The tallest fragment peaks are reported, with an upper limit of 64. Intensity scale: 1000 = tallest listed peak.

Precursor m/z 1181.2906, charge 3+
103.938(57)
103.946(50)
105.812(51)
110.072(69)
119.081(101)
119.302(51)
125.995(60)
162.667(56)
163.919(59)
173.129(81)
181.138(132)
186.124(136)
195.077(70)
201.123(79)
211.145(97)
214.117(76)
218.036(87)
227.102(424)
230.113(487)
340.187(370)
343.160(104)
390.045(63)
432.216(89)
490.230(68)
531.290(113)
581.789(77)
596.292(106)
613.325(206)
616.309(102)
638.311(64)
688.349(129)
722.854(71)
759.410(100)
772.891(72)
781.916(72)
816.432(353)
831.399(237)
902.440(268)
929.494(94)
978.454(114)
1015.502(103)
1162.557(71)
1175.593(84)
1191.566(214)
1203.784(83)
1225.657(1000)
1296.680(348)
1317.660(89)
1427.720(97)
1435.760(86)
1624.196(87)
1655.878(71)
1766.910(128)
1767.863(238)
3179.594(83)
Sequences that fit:
* NVPAGPAGGQQVDLASVLTPEIMAPILANADVQER | high, 90%
PTMs: none
Chemical formula: C153H253N43O51S
Precursor error: +7.1 ppm
Protein match: Proteasomal ubiquitin receptor ADRM1 (ADRM1, Q16186)
Measured neutral mass: 3540.850 Da
Residues the ladder does not order: N1-V2, P3-D13, L14-T19, P20-I22, P25-I26, N29-D31, Q33-R35
Peak assignments: 1225.657 y11, 227.102 internal-PE, 340.187 internal-PEI, 1296.680 y12, 902.440 y8, 831.399 y7, 1191.566 b13, 613.325 y11²⁺, 186.124 a2, 1766.910 y16, 531.290 y4, 343.160 internal-QVD, 1015.502 y9, 211.145 internal-PI, 1427.720 y13, 432.216 y3, 1175.593 precursor-NH3³⁺, 214.117 b2, 1655.878 y33-H2O²⁺

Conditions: In terms of species, the sample is from Homo sapiens. Conditions of this sample: strain: MCF-7; material: cell lysate; method: SILAC, Q Exactive; silac pair: MCF-7 vs MCF-7 control. Fragmentation method: HCD.